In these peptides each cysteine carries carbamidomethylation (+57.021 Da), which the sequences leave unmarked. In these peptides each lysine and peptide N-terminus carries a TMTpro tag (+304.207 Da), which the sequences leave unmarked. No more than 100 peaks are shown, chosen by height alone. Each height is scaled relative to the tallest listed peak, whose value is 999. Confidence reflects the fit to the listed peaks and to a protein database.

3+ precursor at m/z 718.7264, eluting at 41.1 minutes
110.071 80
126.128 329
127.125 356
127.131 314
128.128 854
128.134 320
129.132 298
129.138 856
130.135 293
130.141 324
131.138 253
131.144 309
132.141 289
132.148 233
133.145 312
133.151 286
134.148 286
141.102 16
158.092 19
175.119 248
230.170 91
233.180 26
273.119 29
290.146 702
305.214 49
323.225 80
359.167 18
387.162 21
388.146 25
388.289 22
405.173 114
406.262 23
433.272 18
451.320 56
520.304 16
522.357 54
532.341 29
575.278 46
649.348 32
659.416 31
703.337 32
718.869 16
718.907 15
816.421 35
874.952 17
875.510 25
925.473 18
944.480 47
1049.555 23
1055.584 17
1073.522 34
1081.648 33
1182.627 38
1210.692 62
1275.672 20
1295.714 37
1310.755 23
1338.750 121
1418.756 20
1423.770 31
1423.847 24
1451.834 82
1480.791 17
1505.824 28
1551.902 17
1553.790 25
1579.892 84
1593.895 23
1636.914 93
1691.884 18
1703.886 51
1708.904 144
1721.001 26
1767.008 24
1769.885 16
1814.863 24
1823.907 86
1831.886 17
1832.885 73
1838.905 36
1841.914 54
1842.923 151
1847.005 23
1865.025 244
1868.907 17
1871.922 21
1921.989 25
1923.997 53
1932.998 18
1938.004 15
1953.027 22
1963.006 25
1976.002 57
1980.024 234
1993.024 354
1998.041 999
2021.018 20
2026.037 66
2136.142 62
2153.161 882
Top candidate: TNEKEQLQGLN(deam)DR 99%
Modified residues: deamidation on N11
Formula: C78[13C]14H154N22[15N]4O32
Theoretical neutral mass: 2153.1574 Da
Precursor error: +0.0 ppm
Matched intensity: 65%
Backbone bonds with an ion: 12 of 12
Protein: Alpha-internexin (Ina, P23565)
Taxon: Rattus norvegicus
Order taken from the database: none
Peak identities: reporter ion 129.14, reporter ion 128.13, y(2) 290.15, reporter ion 127.13, reporter ion 126.13, reporter ion 130.14, reporter ion 128.13, reporter ion 127.13, reporter ion 133.15, reporter ion 131.14, reporter ion 129.13, reporter ion 130.14, reporter ion 132.14, reporter ion 133.15, reporter ion 134.15, reporter ion 131.14, y(1) 175.12, b(11) 1865.03, reporter ion 132.15, b(6) 1338.75, y(3) 405.17, b(9) 1636.91, b(8) 1579.89, b(7) 1451.83, b(5) 1210.69, tag ion 305.21, y(8) 944.48, y(5) 575.28, y(7) 816.42, y(9) 1073.52, b(4) 1081.65, y(6) 703.34, b(3) 649.35, y(2)-NH3 273.12, y(10) 1505.82, y(3)-NH3 388.15, b(10) 2+ 875.51, a(7) 1423.85, b(1) 406.26, b(11)-H2O 1847.01, a(6) 1310.76, y(3)-H2O 387.16, y(1)-NH3 158.09, y(12) 2+ 874.95, a(8) 1551.90, b(2) 520.30

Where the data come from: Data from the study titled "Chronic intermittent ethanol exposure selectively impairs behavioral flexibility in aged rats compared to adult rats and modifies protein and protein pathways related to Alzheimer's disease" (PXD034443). Sample organism: Rattus norvegicus. The sample: material: hippocampus; time: young adult (8 weeks old at start); tmt mix: ethanol gavage and water gavage rats; fraction: 17. Proteolysis: trypsin. Measurements were performed with Q Exactive HF as the instrument.